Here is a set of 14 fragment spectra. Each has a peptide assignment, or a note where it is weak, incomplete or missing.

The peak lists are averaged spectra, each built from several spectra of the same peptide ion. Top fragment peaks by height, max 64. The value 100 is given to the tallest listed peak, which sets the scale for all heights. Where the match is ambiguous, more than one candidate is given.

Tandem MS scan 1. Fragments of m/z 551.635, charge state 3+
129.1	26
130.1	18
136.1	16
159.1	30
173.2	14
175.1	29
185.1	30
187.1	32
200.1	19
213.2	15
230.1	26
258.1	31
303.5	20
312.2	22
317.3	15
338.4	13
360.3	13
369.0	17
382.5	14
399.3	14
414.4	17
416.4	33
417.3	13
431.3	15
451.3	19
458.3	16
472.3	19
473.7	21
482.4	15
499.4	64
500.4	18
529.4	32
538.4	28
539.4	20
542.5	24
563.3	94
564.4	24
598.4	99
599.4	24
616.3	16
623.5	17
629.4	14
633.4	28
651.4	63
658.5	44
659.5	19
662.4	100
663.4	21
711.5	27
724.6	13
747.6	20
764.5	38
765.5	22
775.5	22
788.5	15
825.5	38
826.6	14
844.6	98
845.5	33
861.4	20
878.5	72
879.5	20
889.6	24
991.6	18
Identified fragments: 175.1 is y1 | 317.3 is b7-18^2 | 399.3 is y3-17 | 416.4 is y3 | 451.3 is b5 | 538.4 is b6 | 563.3 is y4 | 564.4 is y4 isotope | 651.4 is b7 | 662.4 is y5 | 663.4 is y5 isotope | 764.5 is b8 | 765.5 is b8 isotope | 775.5 is y6 | 878.5 is b9 | 879.5 is b9 isotope | 889.6 is y7 | 991.6 is b10
Best match: GGAHQSLLNIVM(ox)QLR - 0.99
Order taken from the database: G1-Q5, Q13-L14

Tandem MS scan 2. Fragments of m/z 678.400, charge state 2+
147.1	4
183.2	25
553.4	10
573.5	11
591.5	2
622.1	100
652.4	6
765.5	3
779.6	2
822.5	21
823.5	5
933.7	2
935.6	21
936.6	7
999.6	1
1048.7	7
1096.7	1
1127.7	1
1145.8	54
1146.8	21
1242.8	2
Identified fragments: 147.1 is y1 | 183.2 is a2 | 553.4 is y5 | 573.5 is y11^2 or b6-18 | 591.5 is b6 | 622.1 is y12^2 | 652.4 is y6 | 765.5 is y7 | 822.5 is y8 | 823.5 is y8 isotope | 935.6 is y9 | 936.6 is y9 isotope | 1048.7 is y10 | 1127.7 is y11-18 | 1145.8 is y11 | 1146.8 is y11 isotope | 1242.8 is y12
Best match: IPPIIGLVGEGYK - 0.99
Order taken from the database: G9-Y12

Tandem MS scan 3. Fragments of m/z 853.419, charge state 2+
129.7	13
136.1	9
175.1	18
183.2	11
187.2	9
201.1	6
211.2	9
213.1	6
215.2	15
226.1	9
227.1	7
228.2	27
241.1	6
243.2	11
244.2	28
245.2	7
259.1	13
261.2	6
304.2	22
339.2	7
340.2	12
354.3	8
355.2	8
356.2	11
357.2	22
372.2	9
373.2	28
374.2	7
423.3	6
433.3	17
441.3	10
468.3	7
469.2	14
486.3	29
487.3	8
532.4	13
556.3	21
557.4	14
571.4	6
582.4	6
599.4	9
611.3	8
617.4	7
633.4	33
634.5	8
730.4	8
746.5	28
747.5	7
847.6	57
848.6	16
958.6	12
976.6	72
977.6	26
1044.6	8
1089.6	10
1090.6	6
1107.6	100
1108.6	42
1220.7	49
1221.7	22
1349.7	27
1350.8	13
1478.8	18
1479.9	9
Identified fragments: 175.1 is y1 | 211.2 is b2-17 | 228.2 is b2 | 304.2 is y2 | 339.2 is b3-18 | 340.2 is b3-17 | 357.2 is b3 | 433.3 is y3 | 468.3 is b4-18 | 469.2 is b4-17 | 486.3 is b4 | 487.3 is b4 isotope | 532.4 is y4 | 571.4 is a5 | 582.4 is b5-17 | 599.4 is b5 | 633.4 is y5 | 634.5 is y5 isotope | 730.4 is b6 | 746.5 is y6 | 747.5 is y6 isotope | 847.6 is y7 | 848.6 is y7 isotope | 958.6 is y8-18 | 976.6 is y8 | 977.6 is y8 isotope | 1089.6 is y9-18 | 1107.6 is y9 | 1108.6 is y9 isotope | 1220.7 is y10 | 1221.7 is y10 isotope | 1349.7 is y11 | 1350.8 is y11 isotope | 1478.8 is y12 | 1479.9 is y12 isotope
Best match: INEELMETLTVEER - 0.99
Order taken from the database: I1-N2

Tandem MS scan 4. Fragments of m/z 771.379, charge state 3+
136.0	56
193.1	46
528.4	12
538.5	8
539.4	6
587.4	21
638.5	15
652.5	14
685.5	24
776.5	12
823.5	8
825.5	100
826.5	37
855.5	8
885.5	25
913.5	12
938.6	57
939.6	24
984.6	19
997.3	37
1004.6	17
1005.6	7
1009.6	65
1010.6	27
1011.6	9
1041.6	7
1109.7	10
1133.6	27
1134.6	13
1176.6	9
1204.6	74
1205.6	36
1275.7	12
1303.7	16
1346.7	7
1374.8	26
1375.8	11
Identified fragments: 136.0 is immonium Y | 193.1 is a2 | 652.5 is b12^2 | 776.5 is b7 | 825.5 is y7 | 826.5 is y7 isotope | 938.6 is y8 | 939.6 is y8 isotope | 997.3 is y18^2 | 1004.6 is b9 | 1005.6 is b9 isotope | 1009.6 is y9 | 1010.6 is y9 isotope | 1133.6 is b10 | 1134.6 is b10 isotope | 1176.6 is a11 | 1204.6 is b11 | 1205.6 is b11 isotope | 1275.7 is a12 | 1303.7 is b12 | 1346.7 is a13 | 1374.8 is b13 | 1375.8 is b13 isotope
Best match: GYVEGNRVEEAVALFAEMAEK - 0.90
Order taken from the database: G1-V3, E4-R7, V8-E9, F15-K21

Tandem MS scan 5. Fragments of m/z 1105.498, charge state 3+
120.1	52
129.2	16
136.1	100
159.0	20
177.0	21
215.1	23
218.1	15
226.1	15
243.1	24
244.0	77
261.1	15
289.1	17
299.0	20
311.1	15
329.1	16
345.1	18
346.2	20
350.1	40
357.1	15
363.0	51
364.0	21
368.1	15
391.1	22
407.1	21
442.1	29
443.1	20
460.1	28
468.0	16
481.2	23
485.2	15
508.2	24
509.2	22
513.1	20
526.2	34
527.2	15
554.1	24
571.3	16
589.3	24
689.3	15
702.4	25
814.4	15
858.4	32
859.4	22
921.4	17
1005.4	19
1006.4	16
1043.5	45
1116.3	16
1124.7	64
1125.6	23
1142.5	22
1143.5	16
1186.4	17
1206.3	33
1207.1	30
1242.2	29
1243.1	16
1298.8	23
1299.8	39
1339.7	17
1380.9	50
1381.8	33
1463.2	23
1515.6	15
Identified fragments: 120.1 is immonium F | 136.1 is immonium Y | 159.0 is a2 | 218.1 is y2 | 226.1 is b3-18 | 244.0 is b3 | 346.2 is y3 | 391.1 is b4 | 460.1 is y4 | 526.2 is a5 | 554.1 is b5 | 589.3 is y5 | 689.3 is a6 | 702.4 is y6 | 814.4 is y14^2 | 858.4 is y8 | 859.4 is y8 isotope | 921.4 is y16^2 | 1005.4 is y9 | 1043.5 is y18^2 | 1124.7 is y19^2 | 1142.5 is y10 | 1143.5 is y10 isotope | 1206.3 is y20^2 | 1242.2 is y21^2 | 1299.8 is y22^2 | 1380.9 is y23^2
Best match: GEGFYYDAYYN(deam)ELTLNEEHFGVIENQAK - 0.70; alternatively GEGFYYDAYYNELTLN(deam)EEHFGVIENQAK - 0.30

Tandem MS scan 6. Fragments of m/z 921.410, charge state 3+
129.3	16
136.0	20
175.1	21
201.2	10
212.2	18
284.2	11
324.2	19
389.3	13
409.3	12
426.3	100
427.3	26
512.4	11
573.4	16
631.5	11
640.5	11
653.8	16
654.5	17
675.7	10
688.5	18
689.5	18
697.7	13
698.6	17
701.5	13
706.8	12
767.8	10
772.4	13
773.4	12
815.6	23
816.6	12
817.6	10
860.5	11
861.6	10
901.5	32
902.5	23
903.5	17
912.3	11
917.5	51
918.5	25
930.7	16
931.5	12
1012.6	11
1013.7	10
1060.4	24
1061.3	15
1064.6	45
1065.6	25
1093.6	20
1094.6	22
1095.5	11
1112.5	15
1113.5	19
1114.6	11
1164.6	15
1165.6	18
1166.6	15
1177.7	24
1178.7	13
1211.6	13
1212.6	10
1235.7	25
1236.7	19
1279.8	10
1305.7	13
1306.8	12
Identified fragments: 136.0 is immonium Y | 175.1 is y1 | 324.2 is b2 | 426.3 is y4 | 427.3 is y4 isotope | 573.4 is y5 | 675.7 is y13^2 | 698.6 is b12-18^2 | 701.5 is y7 | 772.4 is b6 | 901.5 is b7 | 902.5 is b7 isotope | 1094.6 is y10 | 1113.5 is b9 | 1114.6 is b9 isotope | 1165.6 is y11 | 1166.6 is y11 isotope
Best match: HWTTMDEPN(deam)VNSIAAYDN(deam)GAFPPGR - 0.45; alternatively HWTTMDEPN(deam)VN(deam)SIAAYDNGAFPPGR - 0.30; alternatively HWTTMDEPNVN(deam)SIAAYDN(deam)GAFPPGR - 0.25

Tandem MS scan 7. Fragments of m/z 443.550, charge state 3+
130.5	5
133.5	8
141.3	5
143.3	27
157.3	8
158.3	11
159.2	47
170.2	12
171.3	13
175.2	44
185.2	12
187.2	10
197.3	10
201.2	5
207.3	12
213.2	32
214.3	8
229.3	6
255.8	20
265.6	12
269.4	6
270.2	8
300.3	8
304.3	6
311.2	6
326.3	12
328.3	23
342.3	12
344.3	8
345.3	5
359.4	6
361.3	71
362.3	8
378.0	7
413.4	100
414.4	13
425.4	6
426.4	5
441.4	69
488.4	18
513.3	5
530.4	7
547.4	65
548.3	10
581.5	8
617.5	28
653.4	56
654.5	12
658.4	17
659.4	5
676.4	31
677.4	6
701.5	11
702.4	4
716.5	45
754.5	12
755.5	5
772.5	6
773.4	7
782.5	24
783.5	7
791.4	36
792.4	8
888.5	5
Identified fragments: 157.3 is y1-18 | 158.3 is y1-17 | 159.2 is immonium W | 175.2 is y1 | 197.3 is b2-17 | 300.3 is a4 | 304.3 is y2 | 311.2 is b4-17 | 328.3 is b4 | 344.3 is y3-17 | 361.3 is y3 | 362.3 is y3 isotope | 413.4 is a5 | 441.4 is b5 | 513.3 is b10^2 | 547.4 is y4 | 548.3 is y4 isotope | 653.4 is b7 | 654.5 is b7 isotope | 658.4 is y5-18 | 676.4 is y5 | 677.4 is y5 isotope | 773.4 is y6-18 | 782.5 is b8 | 783.5 is b8 isotope | 791.4 is y6 | 792.4 is y6 isotope | 888.5 is y7
Best match: GRGGIPDEWGER - 0.99
Order taken from the database: G1-G4

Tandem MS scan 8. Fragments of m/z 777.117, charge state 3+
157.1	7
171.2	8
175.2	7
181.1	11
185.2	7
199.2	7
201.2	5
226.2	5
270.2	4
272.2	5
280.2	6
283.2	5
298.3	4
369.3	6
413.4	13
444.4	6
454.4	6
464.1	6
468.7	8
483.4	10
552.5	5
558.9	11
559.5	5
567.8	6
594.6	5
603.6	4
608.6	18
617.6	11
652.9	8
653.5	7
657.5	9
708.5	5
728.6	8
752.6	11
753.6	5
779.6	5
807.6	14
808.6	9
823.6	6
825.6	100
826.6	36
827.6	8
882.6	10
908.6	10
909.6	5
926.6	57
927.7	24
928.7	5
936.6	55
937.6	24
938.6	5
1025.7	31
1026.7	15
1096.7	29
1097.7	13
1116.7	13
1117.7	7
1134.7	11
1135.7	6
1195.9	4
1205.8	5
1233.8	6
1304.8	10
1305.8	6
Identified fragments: 175.2 is y1 | 185.2 is b2 | 272.2 is y5^2 | 413.4 is y8^2 | 444.4 is y4 | 464.1 is y9^2 | 483.4 is b5 | 552.5 is a6 | 558.9 is b12-18^2 | 567.8 is b12^2 | 608.6 is b13-18^2 | 617.6 is b13^2 | 652.9 is b14^2 | 657.5 is y6 | 708.5 is b8 | 728.6 is y7 | 779.6 is a9 | 807.6 is b9 | 825.6 is y8 | 826.6 is y8 isotope | 908.6 is y9-18 or a10 | 926.6 is y9 | 927.7 is y9 isotope | 936.6 is b10 | 937.6 is b10 isotope | 1025.7 is y10 | 1026.7 is y10 isotope | 1096.7 is y11 | 1097.7 is y11 isotope | 1116.7 is b12-18 | 1134.7 is b12 | 1135.7 is b12 isotope | 1195.9 is y12 | 1233.8 is b13 | 1304.8 is b14 | 1305.8 is b14 isotope
Best match: LAAARPGAVEPTVAVTPANVAVVR - 0.99
Order taken from the database: L1-A2, A3-R5, P6-A8, P11-T12, A21-V23

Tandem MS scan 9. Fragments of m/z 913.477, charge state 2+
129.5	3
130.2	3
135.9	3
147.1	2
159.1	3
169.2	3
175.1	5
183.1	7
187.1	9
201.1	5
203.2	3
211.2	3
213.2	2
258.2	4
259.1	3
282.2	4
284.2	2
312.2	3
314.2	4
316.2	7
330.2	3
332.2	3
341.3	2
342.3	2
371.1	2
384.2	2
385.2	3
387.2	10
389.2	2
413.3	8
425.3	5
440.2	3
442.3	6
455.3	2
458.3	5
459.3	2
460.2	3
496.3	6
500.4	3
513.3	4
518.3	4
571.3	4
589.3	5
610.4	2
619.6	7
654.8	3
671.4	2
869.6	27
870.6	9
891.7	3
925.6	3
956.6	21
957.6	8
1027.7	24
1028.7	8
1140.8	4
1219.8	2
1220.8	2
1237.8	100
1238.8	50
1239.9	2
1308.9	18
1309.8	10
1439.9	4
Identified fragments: 159.1 is a2 | 169.2 is b2-18 | 175.1 is y1 | 187.1 is b2 | 316.2 is b3 | 387.2 is b4 | 500.4 is b5-18 | 518.3 is b5 | 571.3 is b6-18 | 589.3 is b6 | 619.6 is y13^2 | 671.4 is y7 | 869.6 is y9 | 870.6 is y9 isotope | 956.6 is y10 | 1027.7 is y11 | 1028.7 is y11 isotope | 1140.8 is y12 | 1219.8 is y13-18 | 1237.8 is y13 | 1238.8 is y13 isotope | 1308.9 is y14 | 1309.8 is y14 isotope
Best match: GEEAMAPIASPTGGAVLVR - 0.98
Order taken from the database: G1-E2, P11-T12, G13-V18

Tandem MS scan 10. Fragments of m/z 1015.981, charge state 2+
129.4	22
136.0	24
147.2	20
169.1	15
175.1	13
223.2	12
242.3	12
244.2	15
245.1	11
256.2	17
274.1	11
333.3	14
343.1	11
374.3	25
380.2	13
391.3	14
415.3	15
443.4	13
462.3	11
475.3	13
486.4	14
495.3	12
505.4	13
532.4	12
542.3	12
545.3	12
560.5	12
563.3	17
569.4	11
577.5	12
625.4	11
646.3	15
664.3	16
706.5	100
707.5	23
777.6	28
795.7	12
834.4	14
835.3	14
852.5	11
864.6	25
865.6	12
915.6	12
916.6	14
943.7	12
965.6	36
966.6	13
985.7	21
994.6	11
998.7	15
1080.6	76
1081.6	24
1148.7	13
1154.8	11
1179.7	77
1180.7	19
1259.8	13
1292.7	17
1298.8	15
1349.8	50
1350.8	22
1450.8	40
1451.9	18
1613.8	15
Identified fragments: 147.2 is y1 | 256.2 is b3-18 | 274.1 is b3 | 333.3 is y3 | 462.3 is y4 | 563.3 is b6-18 | 664.3 is b7-18 | 706.5 is y6 | 707.5 is y6 isotope | 777.6 is y7 | 834.4 is b9-18 | 852.5 is b9 | 864.6 is y8 | 865.6 is y8 isotope | 965.6 is y9 | 966.6 is y9 isotope | 1080.6 is y10 | 1081.6 is y10 isotope | 1179.7 is y11 | 1180.7 is y11 isotope | 1292.7 is y12 | 1349.8 is y13 | 1350.8 is y13 isotope | 1450.8 is y14 | 1451.9 is y14 isotope | 1613.8 is y15
Best match: GSEGSYTGLVDTSAPFESVK - 0.99
Order taken from the database: G1-E3, G4-S5, P15-F16, S18-V19

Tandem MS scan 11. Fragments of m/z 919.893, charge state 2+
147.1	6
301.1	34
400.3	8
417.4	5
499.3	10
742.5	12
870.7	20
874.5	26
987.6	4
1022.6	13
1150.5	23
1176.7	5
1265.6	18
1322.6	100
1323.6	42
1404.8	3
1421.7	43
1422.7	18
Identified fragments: 301.1 is b3-18 | 400.3 is b4-18 | 499.3 is b5-18 | 742.5 is y7-17 | 874.5 is y8 | 1150.5 is y10 | 1265.6 is y11 | 1322.6 is y12 | 1323.6 is y12 isotope | 1404.8 is y13-17 | 1421.7 is y13 | 1422.7 is y13 isotope
Best match: GTC(cam)VVGDEFDPAAAC(cam)NR - 0.90
Order taken from the database: G1-V4, E8-F9, D10-R17

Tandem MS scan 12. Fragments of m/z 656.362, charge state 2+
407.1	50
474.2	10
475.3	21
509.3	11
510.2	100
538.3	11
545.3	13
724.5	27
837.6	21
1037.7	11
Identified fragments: 475.3 is b5 | 510.2 is y10-18^2 | 538.3 is y4 | 724.5 is y6 | 837.6 is y7
Best match: KFGAALVSPEHR - 0.90
Order taken from the database: K1-A5, V7-S8, P9-R12

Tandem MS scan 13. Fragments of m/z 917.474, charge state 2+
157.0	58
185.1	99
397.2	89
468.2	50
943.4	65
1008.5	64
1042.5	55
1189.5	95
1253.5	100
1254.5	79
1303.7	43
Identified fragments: 157.0 is a2 or y1-18 | 185.1 is b2 | 468.2 is b5 | 1253.5 is y11 | 1254.5 is y11 isotope
Best match: IAPSVIFVDEVDGM(ox)LGR - 0.60

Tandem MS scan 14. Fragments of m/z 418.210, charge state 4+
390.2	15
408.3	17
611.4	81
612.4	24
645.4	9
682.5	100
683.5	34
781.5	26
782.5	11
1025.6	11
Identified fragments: 390.2 is b3 | 408.3 is y3-17 | 611.4 is y4 | 645.4 is b6 | 682.5 is y5 | 683.5 is y5 isotope | 781.5 is y6 | 782.5 is y6 isotope | 1025.6 is y8
Best match: HHDGVVEDVAWHLR - 0.90
Order taken from the database: H1-D3, G4-V6, E7-D8, W11-R14

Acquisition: The sample material stems from Zea mays. MS/MS fragmentation: HCD. Fragment m/z values are accurate only to about 0.5.